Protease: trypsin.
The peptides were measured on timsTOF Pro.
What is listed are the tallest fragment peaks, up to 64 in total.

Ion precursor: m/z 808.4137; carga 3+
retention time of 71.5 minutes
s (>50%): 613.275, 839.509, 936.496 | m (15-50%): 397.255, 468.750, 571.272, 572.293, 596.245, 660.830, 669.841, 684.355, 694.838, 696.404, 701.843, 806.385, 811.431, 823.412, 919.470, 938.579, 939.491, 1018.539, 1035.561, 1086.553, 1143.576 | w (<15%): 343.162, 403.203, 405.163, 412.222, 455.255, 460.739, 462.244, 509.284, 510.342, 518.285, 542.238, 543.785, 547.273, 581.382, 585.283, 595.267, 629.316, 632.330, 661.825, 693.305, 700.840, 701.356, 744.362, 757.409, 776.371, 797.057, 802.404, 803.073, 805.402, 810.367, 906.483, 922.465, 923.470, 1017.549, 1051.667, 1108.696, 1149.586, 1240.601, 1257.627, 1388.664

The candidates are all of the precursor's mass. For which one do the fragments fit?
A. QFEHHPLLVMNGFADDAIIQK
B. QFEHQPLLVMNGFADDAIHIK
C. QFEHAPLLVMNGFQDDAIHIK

C, that is, QFEHAPLLVMNGFQDDAIHIK. b and y ions with a match: 2 for A, 8 for B and 22 for C.

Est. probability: 99%
Peaks accounted for:
397.26 → y3
510.34 → y4
581.38 → y5
696.40 → y6
811.43 → y7
939.49 → y8
1086.55 → y9
543.79 → y9²⁺
1143.58 → y10
572.29 → y10²⁺
1257.63 → y11
629.32 → y11²⁺
1388.66 → y12
694.84 → y12²⁺
744.36 → y13²⁺
542.24 → b4
613.28 → b5
823.41 → b7
936.50 → b8
468.75 → b8²⁺
1035.56 → b9
518.29 → b9²⁺
922.47 → y8-NH3
1240.60 → y11-NH3
595.27 → b5-H2O
596.25 → b5-NH3
693.31 → b6-NH3
805.40 → b7-H2O
806.39 → b7-NH3
403.20 → b7-H2O²⁺
919.47 → b8-NH3
1017.55 → b9-H2O
1018.54 → b9-NH3
509.28 → b9-H2O²⁺
1149.59 → b10-NH3
660.83 → b12-NH3²⁺
585.28 → a5
802.40 → precursor-H2O³⁺